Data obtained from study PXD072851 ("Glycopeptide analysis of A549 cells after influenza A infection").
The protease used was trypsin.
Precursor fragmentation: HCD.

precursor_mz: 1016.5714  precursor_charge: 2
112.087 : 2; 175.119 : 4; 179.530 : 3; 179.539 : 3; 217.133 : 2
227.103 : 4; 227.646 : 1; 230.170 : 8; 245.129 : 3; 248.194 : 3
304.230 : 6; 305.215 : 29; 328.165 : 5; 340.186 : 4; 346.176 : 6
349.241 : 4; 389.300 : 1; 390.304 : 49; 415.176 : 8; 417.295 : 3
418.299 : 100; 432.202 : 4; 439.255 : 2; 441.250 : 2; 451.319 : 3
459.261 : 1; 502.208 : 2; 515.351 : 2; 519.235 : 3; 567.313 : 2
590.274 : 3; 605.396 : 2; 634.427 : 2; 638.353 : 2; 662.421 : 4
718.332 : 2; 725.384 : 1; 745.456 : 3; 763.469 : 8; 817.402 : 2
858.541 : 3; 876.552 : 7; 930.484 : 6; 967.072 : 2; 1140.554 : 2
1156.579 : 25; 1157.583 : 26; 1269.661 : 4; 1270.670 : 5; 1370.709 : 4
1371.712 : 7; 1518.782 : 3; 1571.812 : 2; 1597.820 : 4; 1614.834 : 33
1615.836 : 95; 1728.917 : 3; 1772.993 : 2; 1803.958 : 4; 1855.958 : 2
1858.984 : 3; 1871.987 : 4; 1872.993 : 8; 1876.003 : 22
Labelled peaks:
- 112.087: imm. R-NH3
- 175.119: y1
- 217.133: internal PF-CO
- 227.103: internal PE
- 245.129: internal PF
- 305.215: cleaved tag
- 328.165: internal PFT-H2O
- 340.186: internal IPE
- 346.176: internal PFT
- 390.304: a1
- 415.176: y3-NH3
- 418.299: b1
- 432.202: y3
- 439.255: internal PELV
- 459.261: internal PFTI
- 502.208: y4-NH3
- 515.351: b2
- 519.235: y4
- 567.313: internal PELVQ
- 590.274: y5
- 634.427: a3
- 638.353: internal PELVQA
- 662.421: b3
- 718.332: y6
- 745.456: b4-H2O
- 763.469: b4
- 817.402: y7
- 858.541: b5-H2O
- 876.552: b5
- 930.484: y8
- 1156.579: y10
- 1157.583: y10+i
- 1269.661: y11
- 1270.670: y11+i
- 1370.709: y12
- 1597.820: y14-NH3
- 1614.834: y14
Possible identities:
1) [+304.2071]-LPFTIPELVQASPC[+57.0215]R [0.99]
PTMs: a TMTpro tag on the N-terminus and carbamidomethylation on C14; Theoretical neutral mass: 2031.1148 Da; Share of listed intensity explained: 65%; Cleavages seen: 12 of 14; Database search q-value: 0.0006; From protein: Serine/threonine-protein kinase/endoribonuclease IRE1 (ERN1, O75460); Neutral mass: 2031.128 Da